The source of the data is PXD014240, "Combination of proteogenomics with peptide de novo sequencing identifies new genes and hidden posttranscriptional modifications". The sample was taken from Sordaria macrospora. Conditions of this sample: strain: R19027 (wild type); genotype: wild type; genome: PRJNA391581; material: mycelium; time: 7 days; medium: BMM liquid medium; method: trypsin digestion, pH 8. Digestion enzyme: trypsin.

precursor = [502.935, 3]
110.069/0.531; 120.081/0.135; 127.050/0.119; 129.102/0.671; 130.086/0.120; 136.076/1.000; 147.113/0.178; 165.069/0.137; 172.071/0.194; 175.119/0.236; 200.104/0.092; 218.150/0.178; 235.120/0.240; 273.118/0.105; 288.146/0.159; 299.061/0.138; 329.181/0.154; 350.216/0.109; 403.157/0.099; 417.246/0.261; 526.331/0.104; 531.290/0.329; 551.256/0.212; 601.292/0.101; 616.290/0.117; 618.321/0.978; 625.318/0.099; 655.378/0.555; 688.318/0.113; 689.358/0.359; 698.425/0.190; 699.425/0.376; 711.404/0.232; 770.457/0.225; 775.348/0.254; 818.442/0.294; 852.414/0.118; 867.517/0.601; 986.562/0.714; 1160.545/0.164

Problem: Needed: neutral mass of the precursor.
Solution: Evaluating 3 × (m/z − 1.00728) gives 1505.783 Da.

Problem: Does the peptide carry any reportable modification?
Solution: The answer is no.

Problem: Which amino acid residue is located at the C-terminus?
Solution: That is lysine (K).

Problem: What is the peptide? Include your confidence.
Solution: GNLKIEYASNAQAK
Reliability: almost certain, 99%

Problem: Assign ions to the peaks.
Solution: 147.113 = y1 | 218.150 = y2 | 417.246 = y4 | 531.290 = y5 | 618.321 = y6 | 689.358 = y7 | 852.414 = y8 | 172.071 = b2 | 526.331 = b5 | 655.378 = b6 | 818.442 = b7 | 129.102 = y1-H2O | 130.086 = y1-NH3 | 329.181 = y3-NH3 | 601.292 = y6-NH3 | 200.104 = internal AQ | 273.118 = internal ASN | 136.076 = imm(Y)

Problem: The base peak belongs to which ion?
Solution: The ion imm(Y) accounts for m/z 136.076: the immonium ion of tyrosine.